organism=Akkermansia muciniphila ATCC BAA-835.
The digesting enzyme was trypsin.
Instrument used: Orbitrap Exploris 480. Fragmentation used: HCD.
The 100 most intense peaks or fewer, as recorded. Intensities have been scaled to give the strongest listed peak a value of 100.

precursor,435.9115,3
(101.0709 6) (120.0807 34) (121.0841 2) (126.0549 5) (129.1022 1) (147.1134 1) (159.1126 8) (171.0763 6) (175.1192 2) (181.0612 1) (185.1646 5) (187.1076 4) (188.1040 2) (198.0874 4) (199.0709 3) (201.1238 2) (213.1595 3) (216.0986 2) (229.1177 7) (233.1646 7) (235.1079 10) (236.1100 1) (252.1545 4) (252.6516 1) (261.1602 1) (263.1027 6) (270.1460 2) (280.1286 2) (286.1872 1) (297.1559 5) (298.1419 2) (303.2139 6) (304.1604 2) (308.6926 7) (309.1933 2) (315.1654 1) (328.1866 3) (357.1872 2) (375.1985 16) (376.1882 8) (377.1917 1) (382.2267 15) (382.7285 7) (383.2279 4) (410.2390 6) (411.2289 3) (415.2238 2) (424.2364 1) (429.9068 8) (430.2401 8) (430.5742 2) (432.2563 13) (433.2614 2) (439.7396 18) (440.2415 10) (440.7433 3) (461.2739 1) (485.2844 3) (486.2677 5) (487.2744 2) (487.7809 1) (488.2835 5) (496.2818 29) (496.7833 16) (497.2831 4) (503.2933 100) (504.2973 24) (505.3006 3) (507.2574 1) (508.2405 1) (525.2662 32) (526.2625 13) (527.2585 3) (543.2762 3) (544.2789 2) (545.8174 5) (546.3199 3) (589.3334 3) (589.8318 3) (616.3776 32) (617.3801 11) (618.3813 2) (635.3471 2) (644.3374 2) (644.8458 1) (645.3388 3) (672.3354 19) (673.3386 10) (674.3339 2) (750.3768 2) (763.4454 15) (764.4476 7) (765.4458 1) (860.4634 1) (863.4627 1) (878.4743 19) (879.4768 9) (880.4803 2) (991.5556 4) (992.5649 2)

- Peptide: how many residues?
  It contains 11 residues.

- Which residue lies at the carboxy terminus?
  Lysine, symbol K.

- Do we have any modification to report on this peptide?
  The answer is no.

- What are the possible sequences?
  * QSVLDFIAERK | near certain

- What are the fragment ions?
  101.0709 [a1], 120.0807 [immonium F], 121.0841 [immonium F isotope], 129.1022 [y1-H2O], 147.1134 [y1], 159.1126 [SV-CO internal], 185.1646 [VL-CO internal], 187.1076 [SV internal], 188.1040 [a2], 198.0874 [b2-H2O], 199.0709 [b2-NH3], 201.1238 [LD-CO internal], 213.1595 [VL internal], 216.0986 [b2], 229.1177 [LD internal], 233.1646 [FI-CO internal], 235.1079 [DF-CO internal], 236.1100 [DF-CO internal isotope], 261.1602 [FI internal], 263.1027 [DF internal], 286.1872 [y2-NH3], 297.1559 [b3-H2O], 298.1419 [b3-NH3], 303.2139 [y2], 308.6926 [y5²⁺], 309.1933 [y5²⁺ isotope], 315.1654 [b3], 328.1866 [VLD internal], 357.1872 [AER internal], 376.1882 [LDF internal], 377.1917 [LDF internal isotope], 382.2267 [y6²⁺], 382.7285 [y6²⁺ isotope], 383.2279 [y6²⁺ 2nd isotope], 410.2390 [b4-H2O], 429.9068 [precursor-H2O³⁺], 430.2401 [precursor-H2O³⁺ isotope], 430.5742 [precursor-H2O³⁺ 2nd isotope], 432.2563 [y3], 433.2614 [y3 isotope], 439.7396 [y7²⁺], 440.2415 [y7²⁺ isotope], 440.7433 [y7²⁺ 2nd isotope], 485.2844 [y4-H2O], 486.2677 [y4-NH3], 487.2744 [y4-NH3 isotope], 496.2818 [y8²⁺], 496.7833 [y8²⁺ isotope], 497.2831 [y8²⁺ 2nd isotope], 503.2933 [y4], 504.2973 [y4 isotope], 505.3006 [y4 2nd isotope], 525.2662 [b5-H2O], 543.2762 [b5], 544.2789 [b5 isotope], 545.8174 [y9²⁺], 546.3199 [y9²⁺ isotope], 589.3334 [y10²⁺], 589.8318 [y10²⁺ isotope], 616.3776 [y5], 617.3801 [y5 isotope], 618.3813 [y5 2nd isotope], 672.3354 [b6-H2O], 673.3386 [b6-H2O isotope], 763.4454 [y6], 764.4476 [y6 isotope], 765.4458 [y6 2nd isotope], 860.4634 [y7-H2O], 878.4743 [y7], 879.4768 [y7 isotope], 880.4803 [y7 2nd isotope], 991.5556 [y8], 992.5649 [y8 isotope]

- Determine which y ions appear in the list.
  y1, y2, y3, y4, y5, y6, y7, y8, y9 and y10.